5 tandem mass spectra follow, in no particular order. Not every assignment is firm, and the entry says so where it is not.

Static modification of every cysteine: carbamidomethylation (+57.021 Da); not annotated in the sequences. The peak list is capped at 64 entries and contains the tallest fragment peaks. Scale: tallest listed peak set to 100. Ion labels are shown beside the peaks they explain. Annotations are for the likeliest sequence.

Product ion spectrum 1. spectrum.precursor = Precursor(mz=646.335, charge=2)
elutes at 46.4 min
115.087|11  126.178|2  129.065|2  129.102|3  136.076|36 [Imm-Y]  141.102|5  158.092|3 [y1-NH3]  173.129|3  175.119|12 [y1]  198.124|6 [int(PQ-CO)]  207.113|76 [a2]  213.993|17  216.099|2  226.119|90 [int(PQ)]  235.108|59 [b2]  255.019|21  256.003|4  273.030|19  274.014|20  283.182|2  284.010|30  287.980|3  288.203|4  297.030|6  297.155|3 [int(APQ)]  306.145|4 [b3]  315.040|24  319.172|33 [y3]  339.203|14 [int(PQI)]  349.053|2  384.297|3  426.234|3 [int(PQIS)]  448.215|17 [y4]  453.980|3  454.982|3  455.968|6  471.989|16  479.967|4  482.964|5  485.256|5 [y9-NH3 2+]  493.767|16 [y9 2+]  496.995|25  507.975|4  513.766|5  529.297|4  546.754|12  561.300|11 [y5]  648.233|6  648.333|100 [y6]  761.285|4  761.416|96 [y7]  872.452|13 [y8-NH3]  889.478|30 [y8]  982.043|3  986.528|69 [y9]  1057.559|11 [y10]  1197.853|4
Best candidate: AYAPQISLEGSR
Confidence: very high, 99%

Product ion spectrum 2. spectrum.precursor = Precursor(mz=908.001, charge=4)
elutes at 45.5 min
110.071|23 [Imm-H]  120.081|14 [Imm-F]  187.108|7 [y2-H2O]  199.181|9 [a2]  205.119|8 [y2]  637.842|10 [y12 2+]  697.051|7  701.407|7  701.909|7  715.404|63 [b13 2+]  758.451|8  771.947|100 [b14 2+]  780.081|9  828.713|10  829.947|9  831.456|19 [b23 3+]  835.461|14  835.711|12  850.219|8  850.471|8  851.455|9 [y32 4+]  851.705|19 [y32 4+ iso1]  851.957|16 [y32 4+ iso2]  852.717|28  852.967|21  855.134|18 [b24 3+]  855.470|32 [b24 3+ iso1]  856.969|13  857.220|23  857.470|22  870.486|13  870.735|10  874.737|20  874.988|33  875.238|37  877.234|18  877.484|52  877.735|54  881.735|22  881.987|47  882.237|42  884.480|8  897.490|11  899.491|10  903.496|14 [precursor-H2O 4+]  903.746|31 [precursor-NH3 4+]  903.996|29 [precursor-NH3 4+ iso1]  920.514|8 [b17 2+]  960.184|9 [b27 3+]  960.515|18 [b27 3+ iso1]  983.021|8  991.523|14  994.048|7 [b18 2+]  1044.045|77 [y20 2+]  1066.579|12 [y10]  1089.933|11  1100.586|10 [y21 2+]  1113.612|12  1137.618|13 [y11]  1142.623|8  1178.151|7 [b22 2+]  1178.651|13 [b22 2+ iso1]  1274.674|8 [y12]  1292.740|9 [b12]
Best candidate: LLSHCLLVTLAAHLPAEFTPAVHASLDKFLASVS
Confidence: high, 90%

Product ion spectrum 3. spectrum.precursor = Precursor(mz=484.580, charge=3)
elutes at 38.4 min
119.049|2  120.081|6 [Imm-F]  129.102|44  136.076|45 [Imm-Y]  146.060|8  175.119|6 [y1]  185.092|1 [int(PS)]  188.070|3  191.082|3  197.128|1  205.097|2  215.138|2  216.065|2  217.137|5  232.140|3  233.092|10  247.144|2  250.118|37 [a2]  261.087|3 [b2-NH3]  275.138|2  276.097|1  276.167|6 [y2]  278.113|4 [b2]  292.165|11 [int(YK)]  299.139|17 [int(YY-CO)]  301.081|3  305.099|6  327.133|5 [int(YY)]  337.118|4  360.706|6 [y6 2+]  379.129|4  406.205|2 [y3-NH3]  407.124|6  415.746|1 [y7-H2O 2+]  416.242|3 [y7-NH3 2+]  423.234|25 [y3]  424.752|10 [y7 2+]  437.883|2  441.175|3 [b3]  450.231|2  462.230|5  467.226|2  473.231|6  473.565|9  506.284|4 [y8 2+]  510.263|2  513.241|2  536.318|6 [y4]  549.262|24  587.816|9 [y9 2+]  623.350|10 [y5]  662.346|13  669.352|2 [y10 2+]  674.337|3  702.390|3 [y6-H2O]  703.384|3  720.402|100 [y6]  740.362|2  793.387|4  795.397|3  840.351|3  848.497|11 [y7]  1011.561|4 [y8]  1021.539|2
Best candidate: NYYYKPSIFTR
Confidence: very high, 99%

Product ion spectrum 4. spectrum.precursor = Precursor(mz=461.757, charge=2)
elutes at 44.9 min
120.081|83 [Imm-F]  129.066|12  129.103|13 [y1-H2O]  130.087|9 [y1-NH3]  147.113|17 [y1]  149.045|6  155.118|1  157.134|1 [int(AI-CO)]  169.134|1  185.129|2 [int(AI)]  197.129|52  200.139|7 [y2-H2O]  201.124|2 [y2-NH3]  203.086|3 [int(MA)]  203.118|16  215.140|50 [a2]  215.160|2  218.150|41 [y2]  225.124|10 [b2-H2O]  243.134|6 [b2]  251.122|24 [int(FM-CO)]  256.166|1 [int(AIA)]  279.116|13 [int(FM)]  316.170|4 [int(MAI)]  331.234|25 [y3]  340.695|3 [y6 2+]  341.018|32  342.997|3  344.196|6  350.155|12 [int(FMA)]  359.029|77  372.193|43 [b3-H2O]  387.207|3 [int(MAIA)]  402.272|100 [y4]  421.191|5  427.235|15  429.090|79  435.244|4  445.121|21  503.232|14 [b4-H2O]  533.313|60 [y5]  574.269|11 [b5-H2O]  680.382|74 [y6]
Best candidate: EIFMAIAK
Confidence: very high, 99%

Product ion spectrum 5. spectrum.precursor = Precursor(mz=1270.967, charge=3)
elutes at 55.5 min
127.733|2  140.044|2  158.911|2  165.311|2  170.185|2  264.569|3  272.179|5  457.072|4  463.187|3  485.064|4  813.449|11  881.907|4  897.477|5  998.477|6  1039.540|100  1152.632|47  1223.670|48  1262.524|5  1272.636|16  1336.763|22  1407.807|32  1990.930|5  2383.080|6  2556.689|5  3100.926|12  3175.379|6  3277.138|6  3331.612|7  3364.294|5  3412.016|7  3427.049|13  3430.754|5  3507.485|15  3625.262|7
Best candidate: PTAMTCCLTPSGQLWVRGQCVALALPEAQTGPSPR
Confidence: low, 45%
Also possible: other - low, 55%

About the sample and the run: Sample origin: Homo sapiens. These are HCD spectra.